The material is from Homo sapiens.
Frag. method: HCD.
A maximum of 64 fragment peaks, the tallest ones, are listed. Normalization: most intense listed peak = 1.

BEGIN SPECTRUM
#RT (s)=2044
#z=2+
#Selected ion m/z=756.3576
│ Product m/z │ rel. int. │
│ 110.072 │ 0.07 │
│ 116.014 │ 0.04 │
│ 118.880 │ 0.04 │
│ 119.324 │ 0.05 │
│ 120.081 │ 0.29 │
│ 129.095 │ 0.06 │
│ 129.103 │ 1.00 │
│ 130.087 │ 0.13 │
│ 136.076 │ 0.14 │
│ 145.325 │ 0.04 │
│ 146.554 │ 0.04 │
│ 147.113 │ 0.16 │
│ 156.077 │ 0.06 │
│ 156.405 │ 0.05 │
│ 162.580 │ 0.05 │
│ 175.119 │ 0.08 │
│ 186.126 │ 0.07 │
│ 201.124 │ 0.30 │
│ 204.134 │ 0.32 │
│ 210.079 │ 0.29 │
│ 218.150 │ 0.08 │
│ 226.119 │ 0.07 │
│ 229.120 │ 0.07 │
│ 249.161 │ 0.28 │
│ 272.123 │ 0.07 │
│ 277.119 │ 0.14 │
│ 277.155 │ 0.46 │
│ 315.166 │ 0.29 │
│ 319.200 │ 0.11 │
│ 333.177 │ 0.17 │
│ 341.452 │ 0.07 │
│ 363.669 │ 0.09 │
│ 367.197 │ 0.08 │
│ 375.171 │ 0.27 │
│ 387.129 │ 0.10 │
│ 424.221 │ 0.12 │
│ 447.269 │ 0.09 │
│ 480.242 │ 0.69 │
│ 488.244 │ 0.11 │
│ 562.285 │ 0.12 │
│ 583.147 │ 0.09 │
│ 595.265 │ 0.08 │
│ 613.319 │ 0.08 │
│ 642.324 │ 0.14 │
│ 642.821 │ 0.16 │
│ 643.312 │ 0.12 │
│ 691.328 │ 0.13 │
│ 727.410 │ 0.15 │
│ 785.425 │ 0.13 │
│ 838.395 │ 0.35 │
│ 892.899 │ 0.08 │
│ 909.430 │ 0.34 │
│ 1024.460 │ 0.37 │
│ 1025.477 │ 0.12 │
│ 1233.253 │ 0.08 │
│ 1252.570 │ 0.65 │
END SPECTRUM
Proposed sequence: MKDLDAFENETAK, 0.99
Modifications: none; Chemical formula: C64H102N16O24S; Calculated mass: 1510.6974 Da; Precursor mass error: +2.2 ppm; Intensity explained: 44%
Identified fragments:
mz,ion
147.113,y1
218.150,y2
319.200,y3
562.285,y5
691.328,y6
838.395,y7
909.430,y8
1024.460,y9
1252.570,y11
375.171,b3
129.103,y1-H2O
130.087,y1-NH3
201.124,y2-NH3
120.081,imm(F)